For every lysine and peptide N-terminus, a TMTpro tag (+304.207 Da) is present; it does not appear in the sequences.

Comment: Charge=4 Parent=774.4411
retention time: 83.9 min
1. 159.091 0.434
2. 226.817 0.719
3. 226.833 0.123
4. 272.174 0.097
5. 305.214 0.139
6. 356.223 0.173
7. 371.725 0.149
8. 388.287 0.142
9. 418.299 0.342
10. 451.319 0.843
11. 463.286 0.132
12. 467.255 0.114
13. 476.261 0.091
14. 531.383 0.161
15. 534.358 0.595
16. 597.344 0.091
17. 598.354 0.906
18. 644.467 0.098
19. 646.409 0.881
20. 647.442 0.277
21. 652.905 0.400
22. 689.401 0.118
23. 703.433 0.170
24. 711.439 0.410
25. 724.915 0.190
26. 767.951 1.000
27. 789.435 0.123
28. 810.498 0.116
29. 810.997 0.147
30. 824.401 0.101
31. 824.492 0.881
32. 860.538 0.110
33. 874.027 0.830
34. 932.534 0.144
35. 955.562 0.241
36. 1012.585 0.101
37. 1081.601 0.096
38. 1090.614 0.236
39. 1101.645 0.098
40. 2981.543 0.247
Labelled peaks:
767.95  b8++
598.35  y2
646.41  b3
824.49  b9++
451.32  y1
874.03  b10++
534.36  y2-CH4SO
159.09  imm(W)
711.44  y3
652.91  b6++
418.30  b1
647.44  y3-CH4SO
955.56  b11++
1090.61  b14-H2O++
356.22  y3++
703.43  b7++
531.38  b2
305.21  intact tag
1012.59  b12++
Likeliest peptide: ILDPEKTEIVYNSSWIM(ox)K
Chance of being right: 99%
Could also be: -
Modifications: oxidation on M17; Formula: C123[13C]21H231N25[15N]6O40S; Calculated monoisotopic mass: 3093.7242 Da; Precursor mass error: +3.6 ppm; Explained intensity: 74%; Bond coverage: 13 of 17; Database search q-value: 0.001; From protein: Tyrosine--tRNA ligase (tyrS, Q6MNQ2); Species: Bdellovibrio bacteriovorus; Measured neutral mass: 3093.735 Da; Order taken from the database: P4-K6, S13-W15

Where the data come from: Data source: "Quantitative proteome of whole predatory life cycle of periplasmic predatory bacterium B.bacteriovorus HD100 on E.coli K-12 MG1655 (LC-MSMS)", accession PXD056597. The sample was taken from Bdellovibrio bacteriovorus HD100. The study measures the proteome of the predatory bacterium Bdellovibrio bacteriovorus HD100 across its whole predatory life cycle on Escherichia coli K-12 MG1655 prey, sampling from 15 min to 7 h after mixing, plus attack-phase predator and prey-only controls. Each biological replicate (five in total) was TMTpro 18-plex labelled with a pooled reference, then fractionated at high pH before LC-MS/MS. The proteins were cleaved with trypsin. Instrument | Orbitrap Fusion Lumos.